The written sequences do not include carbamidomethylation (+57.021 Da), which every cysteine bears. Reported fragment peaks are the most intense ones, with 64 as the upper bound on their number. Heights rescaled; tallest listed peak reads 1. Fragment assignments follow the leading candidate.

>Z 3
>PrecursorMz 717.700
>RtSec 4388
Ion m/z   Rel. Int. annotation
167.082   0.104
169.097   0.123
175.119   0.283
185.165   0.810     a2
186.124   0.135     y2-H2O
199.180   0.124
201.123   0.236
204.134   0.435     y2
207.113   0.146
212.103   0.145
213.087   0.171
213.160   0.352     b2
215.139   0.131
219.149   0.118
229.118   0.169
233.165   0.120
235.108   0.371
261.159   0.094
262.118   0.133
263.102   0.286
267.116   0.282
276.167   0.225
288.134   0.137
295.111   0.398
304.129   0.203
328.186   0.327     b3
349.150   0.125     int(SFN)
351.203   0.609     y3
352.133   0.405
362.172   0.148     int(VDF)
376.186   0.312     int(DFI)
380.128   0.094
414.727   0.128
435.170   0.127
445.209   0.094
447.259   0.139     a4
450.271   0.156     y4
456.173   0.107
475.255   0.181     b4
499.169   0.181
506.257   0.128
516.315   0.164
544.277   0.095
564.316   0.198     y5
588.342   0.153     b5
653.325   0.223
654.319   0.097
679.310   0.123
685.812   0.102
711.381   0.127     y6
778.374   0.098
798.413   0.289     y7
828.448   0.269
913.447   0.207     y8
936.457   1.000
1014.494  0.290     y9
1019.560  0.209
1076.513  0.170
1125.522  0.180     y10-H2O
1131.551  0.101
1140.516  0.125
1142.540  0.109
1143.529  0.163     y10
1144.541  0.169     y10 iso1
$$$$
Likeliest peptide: LVDFISSFVETN(+0.98)SFNVFGK (90%)
Modifications: deamidation on N12
Calculated monoisotopic mass: 2150.0572 Da
From protein: YvlB/LiaX N-terminal domain-containing protein (Cthe_2130, A3DHA6)
Residues: 139-157
Taxon: Acetivibrio thermocellus

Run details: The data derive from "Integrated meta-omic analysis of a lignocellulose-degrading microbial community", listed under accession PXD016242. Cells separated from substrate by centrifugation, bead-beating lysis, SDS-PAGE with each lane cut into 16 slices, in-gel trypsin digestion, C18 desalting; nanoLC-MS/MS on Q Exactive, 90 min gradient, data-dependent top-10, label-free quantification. The protease used was trypsin. Fragment spectra were generated by HCD and measured on Q Exactive.